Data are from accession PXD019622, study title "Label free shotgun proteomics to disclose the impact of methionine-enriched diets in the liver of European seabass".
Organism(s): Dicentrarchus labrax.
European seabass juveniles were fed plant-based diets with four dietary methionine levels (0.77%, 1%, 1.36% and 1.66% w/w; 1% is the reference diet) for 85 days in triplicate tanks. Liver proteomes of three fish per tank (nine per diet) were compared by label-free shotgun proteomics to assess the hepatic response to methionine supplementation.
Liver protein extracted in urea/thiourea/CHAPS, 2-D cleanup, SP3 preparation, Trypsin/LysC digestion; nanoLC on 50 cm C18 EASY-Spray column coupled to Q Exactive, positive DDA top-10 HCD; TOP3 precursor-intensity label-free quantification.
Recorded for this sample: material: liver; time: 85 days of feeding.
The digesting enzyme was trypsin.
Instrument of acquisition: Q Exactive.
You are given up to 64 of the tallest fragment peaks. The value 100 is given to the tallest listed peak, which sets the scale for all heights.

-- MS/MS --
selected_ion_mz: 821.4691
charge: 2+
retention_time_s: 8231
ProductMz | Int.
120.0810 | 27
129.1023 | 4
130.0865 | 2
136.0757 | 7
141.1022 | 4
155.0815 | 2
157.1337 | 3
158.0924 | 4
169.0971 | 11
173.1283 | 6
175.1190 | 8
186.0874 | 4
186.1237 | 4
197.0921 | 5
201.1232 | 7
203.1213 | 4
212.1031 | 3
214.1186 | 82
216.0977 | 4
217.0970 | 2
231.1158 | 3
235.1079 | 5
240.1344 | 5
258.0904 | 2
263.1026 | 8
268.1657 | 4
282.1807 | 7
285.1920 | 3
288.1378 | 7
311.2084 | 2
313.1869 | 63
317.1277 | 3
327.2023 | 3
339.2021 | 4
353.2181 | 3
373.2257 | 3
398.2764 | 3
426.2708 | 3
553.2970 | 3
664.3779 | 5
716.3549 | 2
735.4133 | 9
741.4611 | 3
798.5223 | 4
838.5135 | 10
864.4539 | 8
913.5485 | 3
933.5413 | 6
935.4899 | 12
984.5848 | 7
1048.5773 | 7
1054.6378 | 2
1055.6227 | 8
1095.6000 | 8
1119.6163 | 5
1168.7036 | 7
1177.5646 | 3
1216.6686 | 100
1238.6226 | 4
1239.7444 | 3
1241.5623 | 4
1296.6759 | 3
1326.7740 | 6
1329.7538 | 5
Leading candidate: VNVIPALAEAYVNLR, probability 99%
Modified residues: none | Molecular formula: C75H124N20O21 | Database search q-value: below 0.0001 | Precursor neutral mass: 1640.924 Da
Fragment ions:
| m/z | ion |
|---|---|
| 136.0757 | imm. Y |
| 141.1022 | int(PA-CO) |
| 158.0924 | y1-NH3+ |
| 169.0971 | int(PA) |
| 175.1190 | y1+ |
| 186.1237 | a2+ |
| 197.0921 | b2-NH3+ |
| 214.1186 | b2+ |
| 235.1079 | int(AY) |
| 282.1807 | int(IPA) |
| 285.1920 | a3+ |
| 313.1869 | b3+ |
| 327.2023 | int(NVI) |
| 353.2181 | int(PALA) |
| 398.2764 | a4+ |
| 426.2708 | b4+ |
| 553.2970 | int(PALAEA) |
| 664.3779 | y5+ |
| 735.4133 | y6+ |
| 864.4539 | y7+ |
| 935.4899 | y8+ |
| 1048.5773 | y9+ |
| 1119.6163 | y10+ |
| 1216.6686 | y11+ |
| 1329.7538 | y12+ |